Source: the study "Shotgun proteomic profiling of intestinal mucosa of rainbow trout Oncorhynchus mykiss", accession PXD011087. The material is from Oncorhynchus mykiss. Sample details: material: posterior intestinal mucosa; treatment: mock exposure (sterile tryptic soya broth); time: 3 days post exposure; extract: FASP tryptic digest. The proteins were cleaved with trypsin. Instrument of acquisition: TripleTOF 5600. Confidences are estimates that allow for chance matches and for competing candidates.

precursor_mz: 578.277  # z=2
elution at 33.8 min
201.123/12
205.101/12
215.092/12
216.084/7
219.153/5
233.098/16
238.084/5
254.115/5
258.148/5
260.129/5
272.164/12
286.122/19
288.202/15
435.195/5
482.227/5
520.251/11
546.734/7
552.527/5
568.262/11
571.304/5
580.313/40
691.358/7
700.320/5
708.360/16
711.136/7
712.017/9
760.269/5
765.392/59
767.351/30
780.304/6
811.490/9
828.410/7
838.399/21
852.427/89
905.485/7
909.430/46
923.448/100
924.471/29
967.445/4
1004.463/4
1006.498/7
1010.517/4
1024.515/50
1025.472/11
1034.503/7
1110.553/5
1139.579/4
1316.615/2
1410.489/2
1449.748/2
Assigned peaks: a2 = 205.101, b2 = 233.098, b3-H2O = 286.122, y2 = 288.202, y4 = 580.313, y5 = 708.360, y6 = 765.392, y7 = 852.427, y8 = 923.448, y9-H2O = 1006.498, y9 = 1024.515
Possible identities:
1) MTASGQYELR | high
Elemental formula: C48H78N14O17S
Calculated mass: 1154.5390 Da
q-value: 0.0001
Precursor neutral mass: 1154.539 Da
Order taken from the database: Y7-E8, L9-R10